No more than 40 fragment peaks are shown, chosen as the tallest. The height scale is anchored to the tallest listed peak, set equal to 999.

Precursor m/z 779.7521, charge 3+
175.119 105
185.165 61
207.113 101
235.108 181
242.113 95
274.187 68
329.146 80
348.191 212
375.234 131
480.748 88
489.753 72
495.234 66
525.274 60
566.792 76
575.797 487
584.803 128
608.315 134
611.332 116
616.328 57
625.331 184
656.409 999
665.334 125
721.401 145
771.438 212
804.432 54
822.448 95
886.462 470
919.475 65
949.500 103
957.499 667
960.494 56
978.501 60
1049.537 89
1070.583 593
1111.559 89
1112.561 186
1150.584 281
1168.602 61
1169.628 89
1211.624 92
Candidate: AQSHAILTSSATVLADDPALTVR
Confidence: firm
Precursor mass error: +0.4 ppm | Intensity explained: 73% | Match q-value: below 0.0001 | Source protein: Riboflavin biosynthesis protein RibD (ribD, P25539) | Taxon: Escherichia coli | Measured neutral mass: 2336.234 Da | Order taken from the database: A1-A5, S9-T12, P18-L20
Interpreted peaks: 656.41 = y(6); 957.50 = y(9); 1070.58 = y(10); 575.80 = b(12)-H2O++; 886.46 = y(8); 1150.58 = b(12)-H2O; 771.44 = y(7); 625.33 = b(13)-H2O++; 721.40 = b(7); 608.32 = b(6); 375.23 = y(3); 584.80 = b(12)++; 175.12 = y(1); 822.45 = b(8); 1049.54 = b(11)-H2O; 489.75 = b(10)-H2O++; 274.19 = y(2); 495.23 = b(5); 1168.60 = b(12); 525.27 = b(11)-H2O++; 978.50 = b(10)-H2O; 804.43 = b(8)-H2O

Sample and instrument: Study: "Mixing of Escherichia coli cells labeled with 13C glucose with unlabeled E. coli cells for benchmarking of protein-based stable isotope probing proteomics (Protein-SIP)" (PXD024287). Sample origin: Escherichia coli. Sample details: strain: K-12; material: cell pellet; medium: M9 minimal medium with glucose. Proteins were cut into peptides with trypsin. Spectra were recorded on Q Exactive Plus using HCD fragmentation.